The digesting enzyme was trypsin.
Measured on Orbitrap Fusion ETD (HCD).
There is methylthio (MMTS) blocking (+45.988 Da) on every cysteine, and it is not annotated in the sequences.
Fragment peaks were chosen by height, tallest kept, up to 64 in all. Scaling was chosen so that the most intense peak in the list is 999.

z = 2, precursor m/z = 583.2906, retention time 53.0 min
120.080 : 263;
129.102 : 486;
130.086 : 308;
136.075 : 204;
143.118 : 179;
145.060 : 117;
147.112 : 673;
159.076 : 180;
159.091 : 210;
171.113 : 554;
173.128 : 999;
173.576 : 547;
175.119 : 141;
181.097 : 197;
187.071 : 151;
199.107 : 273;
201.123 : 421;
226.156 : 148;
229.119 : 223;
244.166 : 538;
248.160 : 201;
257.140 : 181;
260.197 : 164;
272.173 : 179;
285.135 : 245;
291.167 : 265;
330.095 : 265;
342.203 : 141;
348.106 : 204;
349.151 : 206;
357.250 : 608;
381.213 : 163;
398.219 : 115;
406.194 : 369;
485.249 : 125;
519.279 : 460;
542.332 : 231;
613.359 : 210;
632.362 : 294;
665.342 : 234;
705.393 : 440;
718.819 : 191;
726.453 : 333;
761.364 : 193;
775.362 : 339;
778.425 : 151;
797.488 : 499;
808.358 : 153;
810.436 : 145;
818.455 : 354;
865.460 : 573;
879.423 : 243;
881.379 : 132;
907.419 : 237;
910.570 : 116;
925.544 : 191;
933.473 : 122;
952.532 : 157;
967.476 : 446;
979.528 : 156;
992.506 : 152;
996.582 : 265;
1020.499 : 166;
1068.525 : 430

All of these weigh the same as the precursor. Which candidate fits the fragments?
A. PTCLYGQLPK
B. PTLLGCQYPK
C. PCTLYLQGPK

Selected: A, PTCLYGQLPK. Count the b and y ions that match: 9 for A, 5 for B and 6 for C.

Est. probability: 99%
Fragment ions: y1-H2O (129.102), y1-NH3 (130.086), immonium Y (136.075), y1 (147.112), a2 (171.113), b2-H2O (181.097), b2 (199.107), y2-H2O (226.156), y2 (244.166), b3-H2O (330.095), b3 (348.106), int. YGQ (349.151), y3 (357.250), y5 (542.332), y6 (705.393), y8 (967.476), y9 (1068.525)